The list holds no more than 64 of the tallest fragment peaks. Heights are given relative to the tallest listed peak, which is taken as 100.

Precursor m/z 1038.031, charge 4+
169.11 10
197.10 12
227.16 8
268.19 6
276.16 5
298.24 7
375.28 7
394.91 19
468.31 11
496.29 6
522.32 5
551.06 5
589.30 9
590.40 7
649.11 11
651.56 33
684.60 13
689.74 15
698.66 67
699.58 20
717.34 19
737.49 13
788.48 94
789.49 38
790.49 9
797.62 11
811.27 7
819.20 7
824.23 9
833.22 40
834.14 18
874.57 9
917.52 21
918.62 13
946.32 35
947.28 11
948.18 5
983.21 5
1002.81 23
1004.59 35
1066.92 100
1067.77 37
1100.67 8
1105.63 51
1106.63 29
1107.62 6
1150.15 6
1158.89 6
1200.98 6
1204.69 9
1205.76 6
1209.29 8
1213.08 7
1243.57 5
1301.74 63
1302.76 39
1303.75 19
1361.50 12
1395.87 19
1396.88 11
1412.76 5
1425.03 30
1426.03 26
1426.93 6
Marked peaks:
y2 276.16
y3 375.28
y7 788.48
y7++ 394.91
y8 917.52
y9 1004.59
y10 1105.63
y11 1204.69
y12 1301.74
y12++ 651.56
b8 874.57
b10 1100.67
b10++ 551.06
b12++ 649.11
b13 1395.87
b13++ 698.66
b15++ 797.62
b16++ 833.22
b18++ 946.32
b19++ 1002.81
b20++ 1066.92
b22++ 1158.89
b23++ 1209.29
b27++ 1425.03
y13-NH3 1412.76
y7 isotope 789.49
y8 isotope 918.62
y10 isotope 1106.63
y11 isotope 1205.76
y12 isotope 1302.76
b13 isotope 1396.88
Rank 1: TNRSSVKTPEPVVPTAPELQPSTSTDQPVTSEPTSQVTR (confidence 99%)
Modifications: none
Molecular formula: C175H290N50O66
Monoisotopic mass: 4148.0873 Da
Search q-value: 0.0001
Order not fixed by the main ion series: T1-T8, P9-E10, P11-V12, P14-T15, P17-E18, P21-S22, S24-Q27, P33-Q36, T38-R39

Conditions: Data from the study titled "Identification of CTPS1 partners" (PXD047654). This sample is of Homo sapiens origin. Proteins were cut into peptides with trypsin. Instrument: Orbitrap Fusion, HCD. Fragment m/z values are accurate only to about 0.5.